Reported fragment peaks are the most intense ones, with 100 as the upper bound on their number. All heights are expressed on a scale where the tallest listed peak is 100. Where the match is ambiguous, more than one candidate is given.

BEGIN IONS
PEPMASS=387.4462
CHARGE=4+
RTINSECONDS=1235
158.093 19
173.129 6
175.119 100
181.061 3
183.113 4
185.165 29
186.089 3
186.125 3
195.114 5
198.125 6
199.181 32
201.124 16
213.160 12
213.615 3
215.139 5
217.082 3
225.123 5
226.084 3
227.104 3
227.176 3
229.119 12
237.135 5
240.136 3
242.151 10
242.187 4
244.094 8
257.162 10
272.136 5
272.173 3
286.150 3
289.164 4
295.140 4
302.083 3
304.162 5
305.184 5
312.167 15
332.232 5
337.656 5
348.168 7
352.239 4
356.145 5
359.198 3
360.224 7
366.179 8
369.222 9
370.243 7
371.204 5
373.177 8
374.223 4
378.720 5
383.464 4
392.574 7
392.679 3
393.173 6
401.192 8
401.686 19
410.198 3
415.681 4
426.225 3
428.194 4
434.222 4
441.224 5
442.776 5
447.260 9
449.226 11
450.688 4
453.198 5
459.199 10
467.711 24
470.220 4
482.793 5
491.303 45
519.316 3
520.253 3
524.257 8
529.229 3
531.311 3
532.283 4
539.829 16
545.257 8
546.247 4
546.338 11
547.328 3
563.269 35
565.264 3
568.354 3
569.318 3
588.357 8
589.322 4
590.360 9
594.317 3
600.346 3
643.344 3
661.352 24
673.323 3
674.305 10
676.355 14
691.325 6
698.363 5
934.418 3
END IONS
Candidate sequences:
* HVEPGETVEKHER, 0.99
Mods: none
Formula: C65H103N21O23
Intensity explained: 19%
Bonds covered: 8 of 12
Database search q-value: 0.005
Observed mass: 1545.756 Da
Labelled peaks: 175.119 = y1, 304.162 = y2, 441.224 = y3, 569.318 = y4, 698.363 = y5, 237.135 = b2, 366.179 = b3, 520.253 = b5, 158.093 = y1-NH3, 286.150 = y2-H2O, 348.168 = b3-H2O

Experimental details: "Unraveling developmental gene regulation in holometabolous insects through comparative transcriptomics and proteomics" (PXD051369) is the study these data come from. The sample analysed here came from Bombyx mori. Conditions of this sample: material: whole animal; time: pupa, day 3 post-pupation; stage: pupa. The protease used was trypsin. Acquisition: HCD on Orbitrap Exploris 480.